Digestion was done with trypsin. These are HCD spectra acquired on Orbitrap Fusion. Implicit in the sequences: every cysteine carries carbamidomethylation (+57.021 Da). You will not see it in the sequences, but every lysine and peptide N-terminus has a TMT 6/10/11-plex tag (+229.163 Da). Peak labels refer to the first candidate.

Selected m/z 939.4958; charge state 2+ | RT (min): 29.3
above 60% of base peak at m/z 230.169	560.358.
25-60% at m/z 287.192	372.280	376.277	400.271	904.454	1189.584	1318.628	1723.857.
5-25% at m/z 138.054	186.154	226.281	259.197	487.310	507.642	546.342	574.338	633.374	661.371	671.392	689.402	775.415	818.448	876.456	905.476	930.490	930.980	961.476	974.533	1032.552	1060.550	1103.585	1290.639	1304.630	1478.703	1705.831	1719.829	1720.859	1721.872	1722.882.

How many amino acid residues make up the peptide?
It has 14 residues.

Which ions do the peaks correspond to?
230.17 = intact tag, 259.20 = a1, 287.19 = b1, 372.28 = a2, 376.28 = y1, 400.27 = b2, 487.31 = b3, 546.34 = a4, 560.36 = y3, 574.34 = b4, 633.37 = a5, 661.37 = b5, 671.39 = y4-H2O, 689.40 = y4, 775.42 = b6, 818.45 = y5, 876.46 = a7, 904.45 = b7, 930.49 = prec-H2O++, 930.98 = prec-NH3++, 961.48 = b8, 974.53 = y7, 1032.55 = a9, 1060.55 = b9, 1103.59 = y8, 1189.58 = b10, 1290.64 = a11, 1304.63 = y10, 1318.63 = b11, 1478.70 = y12

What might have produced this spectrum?
GISSSNEGVEEPSK (confident)

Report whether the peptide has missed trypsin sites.
Zero missed sites.

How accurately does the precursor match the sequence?
The m/z calculates to 939.4965, so the error is -0.7 ppm.

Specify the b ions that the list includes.
b1, b2, b3, b4, b5, b6, b7, b8, b9, b10 and b11.

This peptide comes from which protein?
CDKN2A-interacting protein (CDKN2AIP, Q9NXV6), residues 129 to 142.